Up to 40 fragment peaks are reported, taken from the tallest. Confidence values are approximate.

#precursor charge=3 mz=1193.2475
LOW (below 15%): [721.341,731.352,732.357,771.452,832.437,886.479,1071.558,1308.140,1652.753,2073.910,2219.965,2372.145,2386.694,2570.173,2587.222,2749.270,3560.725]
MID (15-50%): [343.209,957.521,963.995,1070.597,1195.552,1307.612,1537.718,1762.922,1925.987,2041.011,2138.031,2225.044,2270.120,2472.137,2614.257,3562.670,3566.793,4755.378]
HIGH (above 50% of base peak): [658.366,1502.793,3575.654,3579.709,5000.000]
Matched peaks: 343.21 y3 | 658.37 y6 | 771.45 y7 | 886.48 y8 | 957.52 y9 | 1070.60 y10 | 1307.61 b11 | 1502.79 y14 | 1537.72 b13 | 1652.75 b14 | 1762.92 y16 | 1925.99 y17 | 2041.01 y18
Peptide call: NWLLDM(+15.99)YGNIAMVDYPYPTSFLADLPAFPAR (good, 90%)
PTMs: oxidation on M6; Share of listed intensity explained: 36%; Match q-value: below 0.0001; Measured neutral mass: 3576.721 Da

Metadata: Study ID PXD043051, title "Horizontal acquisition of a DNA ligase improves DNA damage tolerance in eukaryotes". Organism of origin: Adineta vaga. The sample: material: whole animal soluble protein extract. Protease for the digest: trypsin. The experiment used timsTOF Pro as its mass spectrometer.